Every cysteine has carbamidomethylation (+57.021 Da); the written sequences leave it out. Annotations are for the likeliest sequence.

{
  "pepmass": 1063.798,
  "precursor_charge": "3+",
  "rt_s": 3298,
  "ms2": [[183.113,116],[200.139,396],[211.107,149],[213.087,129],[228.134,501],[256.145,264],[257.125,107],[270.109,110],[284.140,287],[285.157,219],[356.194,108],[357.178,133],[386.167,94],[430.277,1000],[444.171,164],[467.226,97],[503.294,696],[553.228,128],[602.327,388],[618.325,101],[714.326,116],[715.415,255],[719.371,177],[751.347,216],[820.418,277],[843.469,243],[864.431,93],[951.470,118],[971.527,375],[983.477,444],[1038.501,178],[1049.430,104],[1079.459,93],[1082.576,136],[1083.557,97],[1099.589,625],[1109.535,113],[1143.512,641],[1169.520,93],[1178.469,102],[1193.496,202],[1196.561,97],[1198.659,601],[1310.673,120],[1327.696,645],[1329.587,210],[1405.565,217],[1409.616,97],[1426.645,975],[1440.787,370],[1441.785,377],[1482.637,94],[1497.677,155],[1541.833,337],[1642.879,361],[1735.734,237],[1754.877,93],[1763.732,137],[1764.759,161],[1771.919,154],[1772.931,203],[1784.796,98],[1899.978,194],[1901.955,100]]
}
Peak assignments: {"200.14": "a2", "211.11": "b2-NH3", "228.13": "b2", "270.11": "int(PDG)", "357.18": "b3", "444.17": "int(PWC)", "503.29": "y4", "618.33": "y5", "719.37": "y6", "820.42": "y7", "983.48": "y8", "1079.46": "b8", "1143.51": "y9", "1193.50": "b9", "1329.59": "y10", "1409.62": "y11-NH3", "1426.65": "y11", "1497.68": "y12", "1735.73": "a15", "1763.73": "b15", "1784.80": "y15"}
Candidate: NLEENYCRNPDGETAPWCYTTDSQLR
Match confidence: 0.99
Formula: C133H197N39O49S2
Intensity explained: 38%
Backbone bonds with an ion: 14 of 25
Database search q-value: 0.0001
Another precursor seems to contribute: VQGAETTLEVQQQLGDGVVR (2+, m/z 1064.06): b3 285.16, b4 356.19, y4 430.28, y6 602.33, y7 715.42, y8 843.47, y9 971.53, y10 1099.59, y11 1198.66, y12 1327.70, y13 1440.79, y14 1541.83, y15 1642.88, y16 1771.92, y18 1899.98

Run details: Protease: trypsin. Acquired on Q Exactive with HCD.